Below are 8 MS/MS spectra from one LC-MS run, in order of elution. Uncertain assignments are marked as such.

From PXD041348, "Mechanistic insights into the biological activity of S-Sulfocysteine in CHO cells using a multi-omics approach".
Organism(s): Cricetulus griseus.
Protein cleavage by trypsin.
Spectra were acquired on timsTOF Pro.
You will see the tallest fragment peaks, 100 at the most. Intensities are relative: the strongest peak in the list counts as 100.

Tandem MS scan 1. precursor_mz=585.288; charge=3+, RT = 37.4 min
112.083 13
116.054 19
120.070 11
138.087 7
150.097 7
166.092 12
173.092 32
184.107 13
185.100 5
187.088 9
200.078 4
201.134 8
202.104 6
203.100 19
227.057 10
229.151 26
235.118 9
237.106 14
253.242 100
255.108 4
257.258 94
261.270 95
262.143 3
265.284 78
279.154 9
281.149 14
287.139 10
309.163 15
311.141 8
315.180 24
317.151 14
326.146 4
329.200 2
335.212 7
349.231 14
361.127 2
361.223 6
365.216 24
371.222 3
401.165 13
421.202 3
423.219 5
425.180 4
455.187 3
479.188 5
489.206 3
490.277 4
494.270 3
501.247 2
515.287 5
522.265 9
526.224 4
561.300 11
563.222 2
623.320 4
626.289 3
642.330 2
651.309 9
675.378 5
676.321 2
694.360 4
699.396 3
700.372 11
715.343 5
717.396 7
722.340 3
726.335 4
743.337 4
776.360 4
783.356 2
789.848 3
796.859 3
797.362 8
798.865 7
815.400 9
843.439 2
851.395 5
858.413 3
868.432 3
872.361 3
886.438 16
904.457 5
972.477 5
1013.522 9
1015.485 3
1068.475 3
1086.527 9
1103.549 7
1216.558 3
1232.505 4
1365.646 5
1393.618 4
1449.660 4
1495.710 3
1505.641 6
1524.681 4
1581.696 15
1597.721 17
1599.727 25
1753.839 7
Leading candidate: [TMTpro]-GC[Carbamidomethyl]EAEADRAEVSR
Match probability: 90%
Bond coverage: 7 of 12
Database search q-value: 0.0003
Fragment ions: 361.223 (y3 +VSR); 561.300 (y5 +AE); 281.149 (y5 2+); 717.396 (y6 +R); 1103.549 (y10); 522.265 (b2 +[TMTpro]-GC[Carbamidomethyl]); 651.309 (b3 +E); 722.340 (b4 +A); 851.395 (b5 +E); 1393.618 (b10); 699.396 (y6-H2O); 700.372 (y6-NH3); 815.400 (y7-NH3); 886.438 (y8-NH3); 1015.485 (y9-NH3); 1086.527 (y10-NH3); 494.270 (a2); 623.320 (a3); 1753.839 (p)

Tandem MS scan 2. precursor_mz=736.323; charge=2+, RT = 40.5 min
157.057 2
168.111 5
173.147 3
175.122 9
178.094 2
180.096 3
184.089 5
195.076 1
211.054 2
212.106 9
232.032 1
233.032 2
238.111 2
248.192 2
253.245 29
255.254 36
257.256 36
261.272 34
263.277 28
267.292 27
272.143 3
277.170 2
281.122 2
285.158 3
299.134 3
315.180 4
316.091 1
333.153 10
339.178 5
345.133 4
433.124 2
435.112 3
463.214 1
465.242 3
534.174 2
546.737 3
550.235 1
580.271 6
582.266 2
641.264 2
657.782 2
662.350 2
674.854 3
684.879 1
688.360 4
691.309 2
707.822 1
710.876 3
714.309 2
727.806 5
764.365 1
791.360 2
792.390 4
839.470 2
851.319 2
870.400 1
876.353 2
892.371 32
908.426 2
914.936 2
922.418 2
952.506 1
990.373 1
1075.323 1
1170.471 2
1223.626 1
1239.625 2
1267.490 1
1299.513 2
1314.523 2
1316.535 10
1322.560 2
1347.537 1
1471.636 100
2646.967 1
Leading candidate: [TMTpro]-C[Carbamidomethyl]DPNMC[Carbamidomethyl]TNR
Match probability: 90%
Bond coverage: 5 of 8
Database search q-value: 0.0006
Fragment ions: 175.122 (y1 +R); 550.235 (y4 +C[Carbamidomethyl]TN); 892.371 (y7 +PNM); 465.242 (b1 +[TMTpro]-C[Carbamidomethyl]); 580.271 (b2 +D); 791.360 (b4 +PN); 922.418 (b5 +M); 990.373 (y8-NH3); 727.806 (p-NH3 2+); 1471.636 (p)

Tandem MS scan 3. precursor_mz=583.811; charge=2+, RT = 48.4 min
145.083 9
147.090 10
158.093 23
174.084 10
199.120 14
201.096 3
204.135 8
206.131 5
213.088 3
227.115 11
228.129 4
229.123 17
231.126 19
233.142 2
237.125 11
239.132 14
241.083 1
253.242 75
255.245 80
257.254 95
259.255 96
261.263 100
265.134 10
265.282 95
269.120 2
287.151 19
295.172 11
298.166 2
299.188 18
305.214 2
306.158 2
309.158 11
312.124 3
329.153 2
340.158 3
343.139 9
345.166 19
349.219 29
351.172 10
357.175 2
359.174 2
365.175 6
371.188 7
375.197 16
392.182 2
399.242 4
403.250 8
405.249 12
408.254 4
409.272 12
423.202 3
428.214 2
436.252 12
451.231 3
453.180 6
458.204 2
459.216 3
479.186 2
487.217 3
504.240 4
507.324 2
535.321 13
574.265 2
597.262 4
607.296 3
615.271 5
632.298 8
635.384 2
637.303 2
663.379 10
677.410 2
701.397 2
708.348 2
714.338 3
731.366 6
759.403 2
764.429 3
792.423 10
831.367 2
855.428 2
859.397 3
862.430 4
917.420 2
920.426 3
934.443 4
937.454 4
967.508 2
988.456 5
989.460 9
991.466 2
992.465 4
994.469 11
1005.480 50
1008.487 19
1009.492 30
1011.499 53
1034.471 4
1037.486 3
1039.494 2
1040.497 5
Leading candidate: [TMTpro]-MVQEAER
Match probability: 90%
Bond coverage: 4 of 6
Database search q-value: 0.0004
Fragment ions: 375.197 (y3 +AER); 504.240 (y4 +E); 632.298 (y5 +Q); 731.366 (y6 +V); 436.252 (b1 +[TMTpro]-M); 535.321 (b2 +V); 663.379 (b3 +Q); 792.423 (b4 +E); 158.093 (y1-NH3); 487.217 (y4-NH3); 615.271 (y5-NH3); 714.338 (y6-NH3); 408.254 (a1); 507.324 (a2); 635.384 (a3); 764.429 (a4); 305.214 (cleaved tag)

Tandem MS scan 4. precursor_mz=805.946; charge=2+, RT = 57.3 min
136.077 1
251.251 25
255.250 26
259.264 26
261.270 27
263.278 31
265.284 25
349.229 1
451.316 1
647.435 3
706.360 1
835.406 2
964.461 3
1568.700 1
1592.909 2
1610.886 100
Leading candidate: [TMTpro]-GSQEEEPVK[TMTpro]
Match probability: 90%
Bond coverage: 4 of 8
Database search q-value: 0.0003
Fragment ions: 451.316 (y1 +K[TMTpro]); 647.435 (y3 +PV); 706.360 (b4); 835.406 (b5 +E)

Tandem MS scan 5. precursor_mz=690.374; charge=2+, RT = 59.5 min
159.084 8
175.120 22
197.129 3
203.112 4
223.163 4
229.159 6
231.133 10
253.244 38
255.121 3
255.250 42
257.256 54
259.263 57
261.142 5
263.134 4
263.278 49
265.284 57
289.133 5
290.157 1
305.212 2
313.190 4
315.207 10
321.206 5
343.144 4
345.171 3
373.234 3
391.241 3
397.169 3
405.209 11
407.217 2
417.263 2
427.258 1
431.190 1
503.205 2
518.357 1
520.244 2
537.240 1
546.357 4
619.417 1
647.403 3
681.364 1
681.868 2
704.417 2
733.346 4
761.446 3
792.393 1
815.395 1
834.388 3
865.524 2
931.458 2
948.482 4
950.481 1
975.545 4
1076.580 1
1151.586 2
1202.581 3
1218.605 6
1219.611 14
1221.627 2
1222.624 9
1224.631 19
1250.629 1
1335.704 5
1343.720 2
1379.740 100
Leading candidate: [TMTpro]-QLTGGVDTER
Match probability: 90%
Bond coverage: 8 of 9
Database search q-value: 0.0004
Source protein: Eukaryotic translation initiation factor 4 gamma, 3 (Eif4g3, A0A8C2N0C6)
Position in protein: 1283-1292
Fragment ions: 175.120 (y1 +R); 405.209 (y3 +TE); 520.244 (y4 +D); 733.346 (y7 +GGV); 834.388 (y8 +T); 546.357 (b2 +[TMTpro]-QL); 647.403 (b3 +T); 704.417 (b4 +G); 761.446 (b5 +G); 975.545 (b7 +VD); 1076.580 (b8 +T); 503.205 (y4-NH3); 518.357 (a2); 619.417 (a3); 681.364 (p-H2O 2+); 681.868 (p-NH3 2+); 1379.740 (p); 305.212 (cleaved tag)

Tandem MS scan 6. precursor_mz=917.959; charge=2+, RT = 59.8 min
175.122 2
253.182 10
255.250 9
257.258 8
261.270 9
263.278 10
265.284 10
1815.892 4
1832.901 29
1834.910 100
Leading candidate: [TMTpro]-ESSDLEQPNEVQR
Match probability: 60%
Fragment ions: 175.122 (y1 +R); 1834.910 (p)

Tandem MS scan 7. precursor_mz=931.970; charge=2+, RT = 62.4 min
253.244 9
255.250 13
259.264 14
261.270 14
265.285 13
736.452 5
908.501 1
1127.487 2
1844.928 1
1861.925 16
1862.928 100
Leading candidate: [TMTpro]-TSSEMDGDPSTK[TMTpro]
Match probability: 60%
Fragment ions: 736.452 (y4); 908.501 (y6 +GD); 1127.487 (b8); 1862.928 (p)

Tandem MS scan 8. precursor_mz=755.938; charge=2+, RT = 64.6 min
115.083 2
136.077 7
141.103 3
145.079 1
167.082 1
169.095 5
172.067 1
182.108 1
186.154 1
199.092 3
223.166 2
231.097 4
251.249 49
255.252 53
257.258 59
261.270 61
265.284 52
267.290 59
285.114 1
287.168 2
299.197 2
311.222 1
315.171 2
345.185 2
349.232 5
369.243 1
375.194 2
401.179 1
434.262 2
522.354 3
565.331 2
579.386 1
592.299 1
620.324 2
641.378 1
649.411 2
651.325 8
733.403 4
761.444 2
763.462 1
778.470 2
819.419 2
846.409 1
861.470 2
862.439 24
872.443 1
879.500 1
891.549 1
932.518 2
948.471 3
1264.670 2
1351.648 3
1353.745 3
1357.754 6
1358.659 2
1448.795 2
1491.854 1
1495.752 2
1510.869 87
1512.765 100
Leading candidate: [TMTpro]-EGEIQAGAK[TMTpro]
Match probability: 90%
Bond coverage: 6 of 8
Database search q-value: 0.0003
Fragment ions: 522.354 (y2 +AK[TMTpro]); 579.386 (y3 +G); 778.470 (y5 +QA); 891.549 (y6 +I); 434.262 (b1 +[TMTpro]-E); 620.324 (b3 +GE); 733.403 (b4 +I); 861.470 (b5 +Q); 932.518 (b6 +A); 761.444 (y5-NH3)